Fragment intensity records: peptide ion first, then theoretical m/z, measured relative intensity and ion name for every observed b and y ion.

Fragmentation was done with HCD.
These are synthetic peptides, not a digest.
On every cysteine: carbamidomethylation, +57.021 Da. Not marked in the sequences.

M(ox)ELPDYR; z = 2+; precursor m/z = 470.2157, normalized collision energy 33
175.119; 15% <y1>
275.635; 8% <y4++>
277.085; 17% <b2>
332.177; 1% <y5++>
338.182; 100% <y2>
390.169; 15% <b3>
453.209; 4% <y3>
550.262; 47% <y4>
663.346; 16% <y5>
792.389; 6% <y6>

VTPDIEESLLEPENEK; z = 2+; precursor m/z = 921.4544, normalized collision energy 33
147.113; 4% <y1>
201.123; 12% <b2>
276.155; 3% <y2>
298.176; 8% <b3>
390.198; 11% <y3>
519.241; 4% <y4>
526.287; 2% <b5>
616.294; 100% <y5>
745.336; 22% <y6>
784.372; 7% <b7>
821.396; 8% <y14++>
858.420; 25% <y7>
971.504; 14% <y8>
1058.536; 23% <y9>
1187.579; 17% <y10>
1316.622; 20% <y11>
1429.706; 9% <y12>
1544.733; 6% <y13>
1641.785; 5% <y14>

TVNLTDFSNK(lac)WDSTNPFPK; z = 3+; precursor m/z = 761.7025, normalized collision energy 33
147.113; 100% <y1>
201.123; 61% <b2>
244.166; 12% <y2>
315.166; 12% <b3>
391.234; 16% <y3>
428.250; 22% <b4>
644.325; 17% <b6>
703.341; 31% <y11++>
878.425; 73% <b8>
1378.664; 19% <b11>

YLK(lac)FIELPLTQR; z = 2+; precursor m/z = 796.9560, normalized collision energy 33
175.119; 17% <y1>
277.155; 8% <b2>
303.178; 4% <y2>
404.225; 4% <y3>
477.271; 50% <b3>
490.279; 2% <b7++>
517.309; 3% <y4>
614.362; 57% <y5>
624.339; 6% <b4>
727.446; 38% <y6>
737.423; 2% <b5>
856.489; 68% <y7>
969.573; 70% <y8>
1116.641; 100% <y9>
1316.757; 27% <y10>